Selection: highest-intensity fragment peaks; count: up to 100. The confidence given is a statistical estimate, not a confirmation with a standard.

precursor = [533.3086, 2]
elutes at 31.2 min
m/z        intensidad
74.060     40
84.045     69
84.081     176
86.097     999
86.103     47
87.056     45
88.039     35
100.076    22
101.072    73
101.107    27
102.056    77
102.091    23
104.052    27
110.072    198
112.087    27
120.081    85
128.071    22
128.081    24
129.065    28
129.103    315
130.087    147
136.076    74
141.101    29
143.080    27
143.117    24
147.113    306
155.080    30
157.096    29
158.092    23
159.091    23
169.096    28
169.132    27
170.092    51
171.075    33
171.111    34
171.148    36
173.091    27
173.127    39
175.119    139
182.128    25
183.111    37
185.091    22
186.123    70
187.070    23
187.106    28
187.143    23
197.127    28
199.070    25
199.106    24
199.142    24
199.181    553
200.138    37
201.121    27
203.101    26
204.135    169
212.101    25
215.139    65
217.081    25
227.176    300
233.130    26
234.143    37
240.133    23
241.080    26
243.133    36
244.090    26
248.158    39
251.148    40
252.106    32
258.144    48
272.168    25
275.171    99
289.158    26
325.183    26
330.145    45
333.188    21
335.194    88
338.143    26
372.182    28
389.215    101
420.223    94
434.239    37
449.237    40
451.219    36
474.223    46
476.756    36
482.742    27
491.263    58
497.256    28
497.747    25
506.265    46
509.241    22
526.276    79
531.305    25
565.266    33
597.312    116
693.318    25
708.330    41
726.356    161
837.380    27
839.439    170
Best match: LLIEAHNQK, firm
Theoretical neutral mass: 1064.5978 Da | Precursor error: +4.5 ppm | Share of listed intensity explained: 61% | Cleavages seen: 7 of 8 | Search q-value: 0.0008 | Protein: Elongator complex protein 3 (elpc-3, Q23651) | Organism: Caenorhabditis elegans | Neutral mass: 1064.603 Da
Marked peaks: y1 147.113, y2 275.171, y3 389.215, y4 526.276, y5 597.312, y6 726.356, y7 839.439, y7²⁺ 420.223, b2 227.176, y1-H2O 129.103, y1-NH3 130.087, y2-NH3 258.144, a2 199.181, internal IE-CO 215.139, internal IE 243.133, imm E-H2O 84.045, imm K-NH3 84.081, imm L/I 86.097, imm N 87.056, imm Q 101.072, imm K 101.107, imm E 102.056, imm H 110.072

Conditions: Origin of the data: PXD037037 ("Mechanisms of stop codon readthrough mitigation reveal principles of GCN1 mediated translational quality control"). The study's record names Caenorhabditis elegans and Homo sapiens. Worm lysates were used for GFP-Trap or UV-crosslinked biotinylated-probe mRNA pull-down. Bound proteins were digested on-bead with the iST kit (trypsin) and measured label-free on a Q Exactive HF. Protease used: trypsin. Data were collected with HCD fragmentation on Q Exactive HF.